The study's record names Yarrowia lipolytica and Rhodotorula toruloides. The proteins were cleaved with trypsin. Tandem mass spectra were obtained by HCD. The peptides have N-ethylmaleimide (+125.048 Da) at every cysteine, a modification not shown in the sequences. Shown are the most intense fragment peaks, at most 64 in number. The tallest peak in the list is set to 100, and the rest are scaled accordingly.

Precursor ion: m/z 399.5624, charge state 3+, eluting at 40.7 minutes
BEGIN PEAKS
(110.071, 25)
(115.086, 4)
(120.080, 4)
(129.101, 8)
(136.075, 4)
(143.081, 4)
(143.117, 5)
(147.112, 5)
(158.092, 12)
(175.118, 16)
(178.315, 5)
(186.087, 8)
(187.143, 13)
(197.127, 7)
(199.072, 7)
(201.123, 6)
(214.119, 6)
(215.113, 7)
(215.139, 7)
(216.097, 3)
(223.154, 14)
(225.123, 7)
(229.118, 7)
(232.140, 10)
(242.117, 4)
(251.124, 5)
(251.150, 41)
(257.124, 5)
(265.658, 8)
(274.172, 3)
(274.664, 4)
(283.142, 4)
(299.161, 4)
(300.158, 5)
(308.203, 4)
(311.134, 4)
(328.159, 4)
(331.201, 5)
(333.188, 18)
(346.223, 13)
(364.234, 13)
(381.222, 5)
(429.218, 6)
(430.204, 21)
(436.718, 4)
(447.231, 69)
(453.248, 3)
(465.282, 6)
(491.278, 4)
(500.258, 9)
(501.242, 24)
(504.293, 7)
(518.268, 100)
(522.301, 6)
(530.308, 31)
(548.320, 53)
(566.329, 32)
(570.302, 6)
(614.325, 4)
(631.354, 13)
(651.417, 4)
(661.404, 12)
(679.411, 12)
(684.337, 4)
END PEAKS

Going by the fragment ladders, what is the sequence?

A precursor at m/z 399.5624 with charge 3+ means a neutral mass of 1195.665 Da.

y series, reading in from the C-terminus, initial value water plus a proton (19.018):
y1 175.118: +156.100 = R
y2 232.140: +57.022 = G
y3 333.188: +101.048 = T
y4 447.231: +114.043 = N
y5 518.268: +71.037 = A
y6 631.354: +113.086 = L/I
Delta mass, final y ion to intact peptide (MH+): 565.32 = a stretch of undetermined residues

b-ion ladder, read starting at the N-terminus, from a single proton (1.007):
b2 251.150: +250.143 = a gap, perhaps H + L/I
b3 364.234: +113.084 = L/I
b4 465.282: +101.048 = T
b5 566.329: +101.047 = T
b6 679.411: +113.082 = L/I

From these steps alone: [250.143]LTTLANTGR. I and L are not distinguished.

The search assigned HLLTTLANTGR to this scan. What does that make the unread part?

- HL: calculated 250.143, observed 250.143
Total: 1195.667 Da calculated, 1195.665 Da from the precursor.

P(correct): 99%
Marked peaks: y1 +R 175.118, y2 +G 232.140, y3 +T 333.188, y4 +N 447.231, y5 +A 518.268, y6 +L 631.354, y10++ 530.308, b2 +HL 251.150, b3 +L 364.234, b4 +T 465.282, b5 +T 566.329, b6 +L 679.411, y1-NH3 158.092, y2-NH3 215.113, y4-H2O 429.218, y4-NH3 430.204, y5-H2O 500.258, y5-NH3 501.242, y5-NH3++ 251.124, y6-NH3 614.325, b3-H2O 346.223, b5-H2O 548.320, b5-H2O++ 274.664, b6-H2O 661.404, a2 223.154, a6 651.417, internal AN 186.087, internal LT-CO 187.143, internal LT-H2O 197.127, internal LT 215.139, internal NT 216.097, H immonium 110.071